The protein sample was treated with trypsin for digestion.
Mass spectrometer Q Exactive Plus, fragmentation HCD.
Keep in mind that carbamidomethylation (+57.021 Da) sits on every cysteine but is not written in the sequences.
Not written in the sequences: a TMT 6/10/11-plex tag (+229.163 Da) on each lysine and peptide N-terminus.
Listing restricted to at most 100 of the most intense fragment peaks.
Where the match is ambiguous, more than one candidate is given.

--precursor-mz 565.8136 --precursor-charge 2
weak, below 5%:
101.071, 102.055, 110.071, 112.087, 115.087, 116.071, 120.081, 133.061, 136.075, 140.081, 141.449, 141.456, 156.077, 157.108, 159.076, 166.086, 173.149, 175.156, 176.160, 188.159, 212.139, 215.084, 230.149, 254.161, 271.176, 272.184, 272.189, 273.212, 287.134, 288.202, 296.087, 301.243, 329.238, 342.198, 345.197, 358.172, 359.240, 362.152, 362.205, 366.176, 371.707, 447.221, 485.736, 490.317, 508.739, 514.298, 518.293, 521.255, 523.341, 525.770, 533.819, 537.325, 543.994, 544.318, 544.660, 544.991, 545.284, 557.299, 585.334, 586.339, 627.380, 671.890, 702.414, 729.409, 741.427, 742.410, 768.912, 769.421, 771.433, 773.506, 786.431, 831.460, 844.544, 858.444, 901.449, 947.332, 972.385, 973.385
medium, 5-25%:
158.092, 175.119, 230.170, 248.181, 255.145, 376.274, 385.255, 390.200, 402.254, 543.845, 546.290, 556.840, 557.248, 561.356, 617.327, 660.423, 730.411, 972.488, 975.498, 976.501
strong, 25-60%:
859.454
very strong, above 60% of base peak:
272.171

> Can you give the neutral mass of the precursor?
Using (m/z − 1.00728) × 2, the mass is 1129.613 Da.

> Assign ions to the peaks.
175.119 y1 +R, 272.171 y2 +P, 514.298 y4 +LE, 585.334 y5 +A, 741.427 y7 +GV, 390.200 b1 +C, 447.221 b2 +G, 546.290 b3 +V, 617.327 b4 +A, 730.411 b5 +L, 859.454 b6 +E, 157.108 y1-H2O, 158.092 y1-NH3, 254.161 y2-H2O, 255.145 y2-NH3, 362.205 a1, 518.293 a3, 702.414 a5, 831.460 a6, 557.299 p-NH3++, 102.055 E immonium, 112.087 R-NH3 immonium, 230.170 intact tag

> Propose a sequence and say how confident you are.
CGVALEPR
Confidence in the match: high

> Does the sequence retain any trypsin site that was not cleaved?
No site was missed.

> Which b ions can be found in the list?
b1, b2, b3, b4, b5 and b6.